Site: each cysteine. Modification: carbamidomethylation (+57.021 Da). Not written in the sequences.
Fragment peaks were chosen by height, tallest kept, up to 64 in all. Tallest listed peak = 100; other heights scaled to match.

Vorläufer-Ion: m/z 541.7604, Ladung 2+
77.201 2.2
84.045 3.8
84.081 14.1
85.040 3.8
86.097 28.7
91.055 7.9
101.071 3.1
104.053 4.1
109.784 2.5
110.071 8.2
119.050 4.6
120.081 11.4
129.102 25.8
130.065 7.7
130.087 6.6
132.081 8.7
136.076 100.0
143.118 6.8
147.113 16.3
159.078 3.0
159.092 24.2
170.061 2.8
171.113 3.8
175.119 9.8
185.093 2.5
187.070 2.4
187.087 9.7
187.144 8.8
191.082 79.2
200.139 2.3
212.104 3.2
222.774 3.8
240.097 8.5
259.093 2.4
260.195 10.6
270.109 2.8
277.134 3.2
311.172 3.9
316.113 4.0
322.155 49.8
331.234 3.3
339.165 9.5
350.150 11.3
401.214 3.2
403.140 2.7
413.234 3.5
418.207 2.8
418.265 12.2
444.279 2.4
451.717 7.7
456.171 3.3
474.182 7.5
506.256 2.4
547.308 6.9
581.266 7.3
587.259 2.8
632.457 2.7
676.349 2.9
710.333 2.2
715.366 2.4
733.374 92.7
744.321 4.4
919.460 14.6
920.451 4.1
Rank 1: YWGEESALK
Assignment confidence: 99%
Calculated mass: 1081.5080 Da; Share of listed intensity explained: 62%; Bonds covered: 8 of 8
Fragment matches: immonium E-H2O at 84.045, immonium K-NH3 at 84.081, immonium L/I at 86.097, y1-H2O at 129.102, y1-NH3 at 130.087, immonium Y at 136.076, y1 at 147.113, int SA at 159.078, immonium W at 159.092, int GE at 187.070, int EE at 259.093, y2 at 260.195, int GEE at 316.113, a2 at 322.155, y3 at 331.234, b2 at 350.150, y4 at 418.265, y8-NH3²⁺ at 451.717, y5 at 547.308, y6 at 676.349, y7-H2O at 715.366, y7 at 733.374, y8 at 919.460

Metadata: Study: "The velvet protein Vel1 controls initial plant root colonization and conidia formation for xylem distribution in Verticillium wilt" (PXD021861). The sample derives from Verticillium dahliae JR2. The sample: strain: JR2; material: mycelium; medium: potato dextrose medium; time: 72 h growth; extract: GFP-Trap affinity pull-down. Digestion enzyme: trypsin. The measurements were made on Q Exactive HF. Multiply charged fragments may be listed at their singly charged m/z, since the data were charge-deconvoluted.